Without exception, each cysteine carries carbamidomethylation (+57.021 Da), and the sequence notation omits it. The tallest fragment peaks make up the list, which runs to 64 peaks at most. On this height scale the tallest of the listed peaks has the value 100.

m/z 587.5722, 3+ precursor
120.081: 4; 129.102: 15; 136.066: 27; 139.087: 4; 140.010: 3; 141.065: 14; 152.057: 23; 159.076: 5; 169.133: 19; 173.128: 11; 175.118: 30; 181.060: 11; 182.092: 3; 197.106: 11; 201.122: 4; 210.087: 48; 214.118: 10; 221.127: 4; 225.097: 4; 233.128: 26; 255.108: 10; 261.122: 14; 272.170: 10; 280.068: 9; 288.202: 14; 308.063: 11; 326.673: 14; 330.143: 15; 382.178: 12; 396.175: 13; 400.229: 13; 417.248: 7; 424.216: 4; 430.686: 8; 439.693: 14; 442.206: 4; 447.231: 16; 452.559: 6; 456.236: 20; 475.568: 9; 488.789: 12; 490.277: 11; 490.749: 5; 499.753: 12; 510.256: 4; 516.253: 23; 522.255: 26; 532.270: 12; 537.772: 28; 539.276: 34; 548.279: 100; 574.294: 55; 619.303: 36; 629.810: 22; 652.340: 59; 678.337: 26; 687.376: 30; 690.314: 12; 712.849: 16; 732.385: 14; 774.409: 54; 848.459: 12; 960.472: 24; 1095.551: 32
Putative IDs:
- S[+79.9663]AS[+79.9663]PYPSHSLSSPQR [99%]
Formula: C68H107N21O30P2
Bond coverage: 10 of 14
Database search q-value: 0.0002
Protein match: Zinc finger CCCH domain-containing protein 13 (ZC3H13, Q5T200)
Organism: Homo sapiens
Measured neutral mass: 1759.695 Da
Order not shown by the fragments: S1-S3, P13-Q14
Peak labels:
120.081: 4 "none"; 129.102: 15 "none"; 136.066: 27 "none"; 139.087: 4 "none"; 140.010: 3 "a1"; 141.065: 14 "b2-H3PO4"; 152.057: 23 "none"; 159.076: 5 "none"; 169.133: 19 "none"; 173.128: 11 "int. SL-CO"; 175.118: 30 "y1"; 181.060: 11 "none"; 182.092: 3 "none"; 197.106: 11 "none"; 201.122: 4 "int. SL"; 210.087: 48 "none"; 214.118: 10 "none"; 221.127: 4 "none"; 225.097: 4 "int. SH"; 233.128: 26 "int. PY-CO"; 255.108: 10 "none"; 261.122: 14 "int. PY"; 272.170: 10 "none"; 280.068: 9 "none"; 288.202: 14 "none"; 308.063: 11 "b3-H3PO4"; 326.673: 14 "none"; 330.143: 15 "none"; 382.178: 12 "none"; 396.175: 13 "none"; 400.229: 13 "y3"; 417.248: 7 "none"; 424.216: 4 "none"; 430.686: 8 "none"; 439.693: 14 "none"; 442.206: 4 "none"; 447.231: 16 "y8-H2O(2+)"; 452.559: 6 "y12(3+)"; 456.236: 20 "y8(2+)"; 475.568: 9 "none"; 488.789: 12 "none"; 490.277: 11 "none"; 490.749: 5 "y9-H2O(2+)"; 499.753: 12 "y9(2+)"; 510.256: 4 "none"; 516.253: 23 "none"; 522.255: 26 "none"; 532.270: 12 "none"; 537.772: 28 "none"; 539.276: 34 "y10-H2O(2+)"; 548.279: 100 "y10(2+)"; 574.294: 55 "y5"; 619.303: 36 "none"; 629.810: 22 "y11(2+)"; 652.340: 59 "none"; 678.337: 26 "y12(2+)"; 687.376: 30 "y6"; 690.314: 12 "none"; 712.849: 16 "y13-H3PO4(2+)"; 732.385: 14 "none"; 774.409: 54 "y7"; 848.459: 12 "none"; 960.472: 24 "none"; 1095.551: 32 "y10"

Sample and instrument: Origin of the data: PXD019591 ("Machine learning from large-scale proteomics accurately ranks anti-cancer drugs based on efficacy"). Material from Homo sapiens was analysed. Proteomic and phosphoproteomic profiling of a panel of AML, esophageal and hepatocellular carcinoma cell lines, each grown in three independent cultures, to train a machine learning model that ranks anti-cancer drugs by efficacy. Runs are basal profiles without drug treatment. The sample: material: cancer cell line. Protein cleavage by trypsin. MS/MS acquired on Q Exactive Plus.